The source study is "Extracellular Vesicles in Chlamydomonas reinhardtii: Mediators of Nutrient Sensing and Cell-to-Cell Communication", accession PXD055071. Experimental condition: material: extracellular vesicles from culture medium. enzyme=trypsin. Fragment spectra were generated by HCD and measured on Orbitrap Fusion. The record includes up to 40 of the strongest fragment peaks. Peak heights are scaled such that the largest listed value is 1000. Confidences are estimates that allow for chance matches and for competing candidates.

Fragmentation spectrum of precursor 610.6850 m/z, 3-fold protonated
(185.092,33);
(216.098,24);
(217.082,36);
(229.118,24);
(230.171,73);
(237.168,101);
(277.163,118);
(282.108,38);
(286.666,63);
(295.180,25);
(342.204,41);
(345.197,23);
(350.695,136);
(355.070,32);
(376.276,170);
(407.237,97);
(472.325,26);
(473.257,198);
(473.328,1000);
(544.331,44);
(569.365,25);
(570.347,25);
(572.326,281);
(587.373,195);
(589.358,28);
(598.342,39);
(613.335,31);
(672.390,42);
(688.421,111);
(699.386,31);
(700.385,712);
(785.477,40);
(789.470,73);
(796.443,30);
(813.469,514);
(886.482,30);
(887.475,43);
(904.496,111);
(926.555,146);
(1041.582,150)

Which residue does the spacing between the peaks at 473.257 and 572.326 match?
Here the gap is 99.069, a match for valine (V) with its residue mass of 99.068.

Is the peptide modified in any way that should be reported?
Yes, record a TMT 6/10/11-plex tag on the N-terminus and a TMT 6/10/11-plex tag on K12.

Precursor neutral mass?
Take the m/z, subtract 1.00728, multiply what remains by 3, and you get 1829.033 Da.

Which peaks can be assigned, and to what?
376.276 (y1), 473.328 (y2), 237.168 (y2 2+), 587.373 (y3), 688.421 (y4), 789.470 (y5), 904.496 (y6), 345.197 (b1), 473.257 (b2), 572.326 (b3), 700.385 (b4), 813.469 (b5), 926.555 (b6), 1041.582 (b7), 569.365 (y3-H2O), 570.347 (y3-NH3), 886.482 (y6-H2O), 887.475 (y6-NH3), 796.443 (b5-NH3), 544.331 (a3), 672.390 (a4), 785.477 (a5), 216.098 (int TN), 217.082 (int DT), 229.118 (int LD), 342.204 (int LLD), 230.171 (intact tag)

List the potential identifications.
{"[TMT6plex]-DQVQLLDTTNPK[TMT6plex]": "99%"}

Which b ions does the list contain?
b1, b2, b3, b4, b5, b6 and b7.